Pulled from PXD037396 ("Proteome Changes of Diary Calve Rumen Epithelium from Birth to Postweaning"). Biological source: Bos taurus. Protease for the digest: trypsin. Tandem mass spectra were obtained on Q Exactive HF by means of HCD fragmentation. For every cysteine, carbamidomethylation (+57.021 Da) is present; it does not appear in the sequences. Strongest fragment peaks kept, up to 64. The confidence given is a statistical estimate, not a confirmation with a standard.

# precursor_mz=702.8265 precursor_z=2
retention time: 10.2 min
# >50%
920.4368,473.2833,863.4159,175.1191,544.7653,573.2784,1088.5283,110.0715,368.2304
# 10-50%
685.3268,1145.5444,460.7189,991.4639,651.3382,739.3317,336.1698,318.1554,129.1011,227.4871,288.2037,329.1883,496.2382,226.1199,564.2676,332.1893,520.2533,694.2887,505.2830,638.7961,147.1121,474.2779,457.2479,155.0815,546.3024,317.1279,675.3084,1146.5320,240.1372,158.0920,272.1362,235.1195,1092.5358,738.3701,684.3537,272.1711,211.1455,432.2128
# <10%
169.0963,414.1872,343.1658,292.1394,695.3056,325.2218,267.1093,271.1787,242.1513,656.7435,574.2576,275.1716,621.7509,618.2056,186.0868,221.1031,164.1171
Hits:
1. GAMGPAGPDGHQGPR [0.99]
PTMs: none | Elemental formula: C57H89N21O19S | Precursor mass error: +1.4 ppm | Intensity explained: 56% | Bond coverage: 11 of 14 | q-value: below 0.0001 | Source protein: Collagen alpha-1(XVII) chain (COL17A1, A6QPB3) | Protein positions: 734-748 | Protein's organism: Bos taurus | Observed mass: 1403.638 Da
Marked peaks: {"110.0715": "imm. H", "155.0815": "int. GP", "158.0920": "y1-NH3", "169.0963": "int. PA", "175.1191": "y1", "186.0868": "int. QG", "226.1199": "int. GPA", "272.1711": "y2", "317.1279": "b4", "329.1883": "y3", "414.1872": "b5", "432.2128": "y8 2+", "457.2479": "y4", "460.7189": "y9 2+", "496.2382": "y10 2+", "544.7653": "y11 2+", "564.2676": "y12-H2O 2+", "573.2784": "y12 2+", "638.7961": "y13 2+", "651.3382": "y6", "863.4159": "y8", "920.4368": "y9", "991.4639": "y10", "1088.5283": "y11", "1145.5444": "y12"}